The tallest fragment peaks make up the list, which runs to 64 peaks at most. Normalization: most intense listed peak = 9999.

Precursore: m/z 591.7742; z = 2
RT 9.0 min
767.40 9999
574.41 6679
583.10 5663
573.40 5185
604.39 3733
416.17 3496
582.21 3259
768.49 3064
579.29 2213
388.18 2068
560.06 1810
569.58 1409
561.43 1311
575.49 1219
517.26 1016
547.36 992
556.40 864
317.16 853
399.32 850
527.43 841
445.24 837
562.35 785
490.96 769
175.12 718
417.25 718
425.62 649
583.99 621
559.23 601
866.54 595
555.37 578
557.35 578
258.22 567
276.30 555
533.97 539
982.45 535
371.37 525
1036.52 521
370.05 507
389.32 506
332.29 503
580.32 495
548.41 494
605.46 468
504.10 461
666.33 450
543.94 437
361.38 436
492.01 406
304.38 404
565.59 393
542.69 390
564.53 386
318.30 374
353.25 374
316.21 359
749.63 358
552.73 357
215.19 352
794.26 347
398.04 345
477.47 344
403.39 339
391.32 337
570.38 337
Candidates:
#1 SDNVYSNAGQK (almost certain, 99%)
Modified residues: none; Chemical formula: C48H75N15O20; Monoisotopic mass: 1181.5313 Da; Intensity explained: 49%; Bonds covered: 7 of 10; Organism: Magallana gigas
Identified fragments:
767.40 9999 y7
574.41 6679 unknown
583.10 5663 parent-H2O 2+
573.40 5185 unknown
604.39 3733 y6
416.17 3496 b4
582.21 3259 unknown
768.49 3064 y7 M+1
579.29 2213 b5
388.18 2068 a4
560.06 1810 unknown
569.58 1409 unknown
561.43 1311 unknown
575.49 1219 unknown
517.26 1016 y5
547.36 992 unknown
556.40 864 unknown
317.16 853 b3
399.32 850 b4-NH3
527.43 841 unknown
445.24 837 unknown
562.35 785 unknown
490.96 769 unknown
175.12 718 a2
417.25 718 b4 M+1
425.62 649 unknown
583.99 621 unknown
559.23 601 unknown
866.54 595 y8
555.37 578 unknown
557.35 578 unknown
258.22 567 y2-NH3
276.30 555 unknown
533.97 539 unknown
982.45 535 unknown
371.37 525 unknown
1036.52 521 b10
370.05 507 unknown
389.32 506 unknown
332.29 503 y3
580.32 495 b5 M+1
548.41 494 unknown
605.46 468 y6 M+1
504.10 461 unknown
666.33 450 b6
543.94 437 unknown
361.38 436 unknown
492.01 406 unknown
304.38 404 unknown
565.59 393 unknown
542.69 390 unknown
564.53 386 unknown
318.30 374 unknown
353.25 374 unknown
316.21 359 unknown
749.63 358 unknown
552.73 357 unknown
215.19 352 unknown
794.26 347 unknown
398.04 345 unknown
477.47 344 unknown
403.39 339 y4
391.32 337 unknown
570.38 337 unknown

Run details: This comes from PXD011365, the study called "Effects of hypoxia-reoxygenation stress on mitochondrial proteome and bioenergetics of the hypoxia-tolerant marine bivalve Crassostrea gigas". Material from Magallana gigas was analysed. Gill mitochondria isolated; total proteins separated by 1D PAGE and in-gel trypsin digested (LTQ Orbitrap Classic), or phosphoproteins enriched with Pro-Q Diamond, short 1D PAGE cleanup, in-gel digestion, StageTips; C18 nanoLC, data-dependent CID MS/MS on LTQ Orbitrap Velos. Digest: trypsin. The spectra were recorded with CID fragmentation. Fragment tolerance: 0.5 m/z.